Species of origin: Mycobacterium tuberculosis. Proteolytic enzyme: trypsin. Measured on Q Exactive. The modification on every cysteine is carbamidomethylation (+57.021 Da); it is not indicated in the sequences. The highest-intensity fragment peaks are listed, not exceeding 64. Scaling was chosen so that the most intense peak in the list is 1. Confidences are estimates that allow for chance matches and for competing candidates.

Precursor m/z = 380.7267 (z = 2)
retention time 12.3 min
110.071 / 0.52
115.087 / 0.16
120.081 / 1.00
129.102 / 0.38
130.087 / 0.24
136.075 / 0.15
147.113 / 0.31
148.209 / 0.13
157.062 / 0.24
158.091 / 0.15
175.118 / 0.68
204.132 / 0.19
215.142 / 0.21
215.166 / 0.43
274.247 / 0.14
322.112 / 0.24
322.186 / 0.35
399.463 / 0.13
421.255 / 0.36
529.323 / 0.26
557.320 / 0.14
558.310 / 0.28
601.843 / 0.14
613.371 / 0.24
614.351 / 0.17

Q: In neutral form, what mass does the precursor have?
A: That works out to 759.439 Da: (m/z − 1.00728) × 2.

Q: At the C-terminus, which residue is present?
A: K, lysine.

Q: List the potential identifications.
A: FGRPVGK
Confidence: 0.90
Other contenders: none found

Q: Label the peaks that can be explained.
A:
mz,ion
147.11,y1
204.13,y2
613.37,y6
557.32,b5
614.35,b6
129.10,y1-H2O
130.09,y1-NH3
529.32,a5
120.08,immonium F

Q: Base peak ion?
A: You are looking at immonium F at m/z 120.081, which corresponds to the immonium ion of phenylalanine.

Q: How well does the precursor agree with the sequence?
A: -0.4 ppm, based on a calculated m/z of 380.7269.